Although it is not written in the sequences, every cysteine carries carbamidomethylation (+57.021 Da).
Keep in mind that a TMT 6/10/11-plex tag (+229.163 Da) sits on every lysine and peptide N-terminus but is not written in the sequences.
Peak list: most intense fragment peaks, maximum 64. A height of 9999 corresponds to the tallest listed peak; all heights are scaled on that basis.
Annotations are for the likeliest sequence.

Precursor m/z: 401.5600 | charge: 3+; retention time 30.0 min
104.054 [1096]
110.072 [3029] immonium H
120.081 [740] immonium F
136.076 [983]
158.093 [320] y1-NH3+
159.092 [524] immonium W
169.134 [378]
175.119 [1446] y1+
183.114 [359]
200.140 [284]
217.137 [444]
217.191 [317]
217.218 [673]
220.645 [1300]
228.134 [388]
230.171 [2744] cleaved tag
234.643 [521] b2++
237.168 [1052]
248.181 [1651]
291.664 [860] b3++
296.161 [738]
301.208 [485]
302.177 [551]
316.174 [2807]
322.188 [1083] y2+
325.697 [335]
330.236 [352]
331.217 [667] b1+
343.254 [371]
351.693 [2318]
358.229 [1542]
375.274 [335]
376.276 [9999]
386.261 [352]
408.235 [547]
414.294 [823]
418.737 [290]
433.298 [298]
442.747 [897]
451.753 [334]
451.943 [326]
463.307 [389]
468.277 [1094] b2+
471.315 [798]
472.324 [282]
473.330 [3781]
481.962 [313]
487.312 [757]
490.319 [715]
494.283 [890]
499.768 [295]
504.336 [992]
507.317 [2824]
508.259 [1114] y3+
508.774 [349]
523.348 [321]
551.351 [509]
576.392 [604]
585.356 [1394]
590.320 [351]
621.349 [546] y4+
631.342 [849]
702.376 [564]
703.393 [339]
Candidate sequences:
#1 THNLWFR: 0.99
Mods: only the fixed ones; Formula: C54[13C]4H84N15[15N]O12; Calculated monoisotopic mass: 1201.6559 Da; Precursor error: +1.9 ppm; Explained intensity: 23%; Precursor neutral mass: 1201.658 Da; Order not fixed by the main ion series: none

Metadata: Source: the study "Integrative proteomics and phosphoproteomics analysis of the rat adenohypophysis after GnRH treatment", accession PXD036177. The biological source of the sample is Rattus norvegicus. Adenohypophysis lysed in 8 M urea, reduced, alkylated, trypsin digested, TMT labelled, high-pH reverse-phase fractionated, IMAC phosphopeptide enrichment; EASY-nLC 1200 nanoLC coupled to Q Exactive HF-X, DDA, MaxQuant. The sample: material: adenohypophysis; multiplexed conditions: negative control and GnRH (gonadorelin) treated. Digestion protease: trypsin. Peptide fragmentation: HCD.